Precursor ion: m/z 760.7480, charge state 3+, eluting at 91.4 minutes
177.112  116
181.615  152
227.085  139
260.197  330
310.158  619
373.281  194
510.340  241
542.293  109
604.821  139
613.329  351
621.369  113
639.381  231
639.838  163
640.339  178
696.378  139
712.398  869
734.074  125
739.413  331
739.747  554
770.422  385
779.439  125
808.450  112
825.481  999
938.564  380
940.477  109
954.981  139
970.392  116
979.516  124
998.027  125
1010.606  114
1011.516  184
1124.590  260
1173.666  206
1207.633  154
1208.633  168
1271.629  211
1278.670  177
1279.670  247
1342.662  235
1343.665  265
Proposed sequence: KGENLAVLIAM[Oxidation]K[Biotin]MEHILK
Conf.: 90%
PTMs: oxidation on M11 and biotinylation on K12; Molecular formula: C101H174N26O27S3; Theoretical neutral mass: 2279.2204 Da; Backbone bonds with an ion: 12 of 17; Protein: GM14617p (Mccc1, Q9V9T5); Protein positions: 647-664; Residues the ladder does not order: K1-L5, L17-K18
Identified fragments: 260.20 -> y2, 373.28 -> y3, 510.34 -> y4, 639.38 -> y5, 770.42 -> y6, 1124.59 -> y7, 1271.63 -> y8, 1342.66 -> y9, 542.29 -> b5, 613.33 -> b6, 712.40 -> b7, 825.48 -> b8, 938.56 -> b9, 621.37 -> y5-H2O, 1207.63 -> y8-CH4SO, 1278.67 -> y9-CH4SO, 808.45 -> b8-NH3, 739.41 -> precursor-CH4SO+++, 739.75 -> precursor-CH4SO+++ isotope, 1208.63 -> y8-CH4SO isotope, 1279.67 -> y9-CH4SO isotope, 1343.67 -> y9 isotope

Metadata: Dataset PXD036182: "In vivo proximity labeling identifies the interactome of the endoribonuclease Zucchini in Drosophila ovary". The sample was taken from Drosophila melanogaster. TurboID proximity labeling in Drosophila ovaries was used to map the proximal proteome of the piRNA biogenesis endoribonuclease Zucchini (Zuc). Biotinylated peptides from ovaries expressing Zuc-TurboID were compared with a control TurboID construct, here a nuclear export signal (NES) TurboID. Sample conditions: material: ovary; extract: streptavidin-enriched biotinylated peptides. The protein sample was treated with trypsin for digestion. The spectra come from Orbitrap Eclipse, and fragmentation was by HCD.